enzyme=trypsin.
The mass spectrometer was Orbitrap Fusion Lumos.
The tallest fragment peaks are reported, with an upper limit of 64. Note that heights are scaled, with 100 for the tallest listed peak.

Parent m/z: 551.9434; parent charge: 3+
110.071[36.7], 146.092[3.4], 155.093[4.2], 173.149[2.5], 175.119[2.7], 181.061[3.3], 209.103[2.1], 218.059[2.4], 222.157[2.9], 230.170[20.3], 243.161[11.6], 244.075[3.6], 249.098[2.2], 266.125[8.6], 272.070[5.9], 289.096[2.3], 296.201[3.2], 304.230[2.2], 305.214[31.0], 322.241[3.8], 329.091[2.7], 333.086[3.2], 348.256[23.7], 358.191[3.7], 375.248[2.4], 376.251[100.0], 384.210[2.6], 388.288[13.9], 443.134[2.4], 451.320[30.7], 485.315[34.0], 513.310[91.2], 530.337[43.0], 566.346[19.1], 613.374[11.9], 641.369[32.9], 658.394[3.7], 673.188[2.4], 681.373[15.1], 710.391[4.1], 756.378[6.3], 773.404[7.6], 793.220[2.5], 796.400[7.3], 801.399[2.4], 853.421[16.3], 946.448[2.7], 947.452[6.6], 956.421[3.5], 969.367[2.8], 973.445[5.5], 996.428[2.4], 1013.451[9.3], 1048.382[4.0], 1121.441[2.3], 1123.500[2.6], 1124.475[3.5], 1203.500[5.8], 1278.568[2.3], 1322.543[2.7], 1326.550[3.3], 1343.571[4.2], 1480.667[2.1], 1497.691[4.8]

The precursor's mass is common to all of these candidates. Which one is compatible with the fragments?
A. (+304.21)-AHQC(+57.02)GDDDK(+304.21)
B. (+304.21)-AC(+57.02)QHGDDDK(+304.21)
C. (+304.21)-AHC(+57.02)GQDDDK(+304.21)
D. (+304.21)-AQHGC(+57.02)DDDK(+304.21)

A, namely (+304.21)-AHQC(+57.02)GDDDK(+304.21). Matched ions (b and y): 13 for A, 10 for B, 9 for C and 11 for D.

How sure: high
Peak identities:
ion	m/z
immonium H	110.071
int C(+57.02)G	218.059
int HQ	266.125
int QC(+57.02)	289.096
tag ion	305.214
int C(+57.02)GD	333.086
a1	348.256
b1	376.251
y1	451.320
a2	485.315
b2	513.310
y2	566.346
a3	613.374
b3	641.369
y3	681.373
a4	773.404
y4	796.400
b4	801.399
y5	853.421
b6-NH3	956.421
b6	973.445
y6-NH3	996.428
y6	1013.451
y7-H2O	1123.500
y7-NH3	1124.475
b8	1203.500
y8	1278.568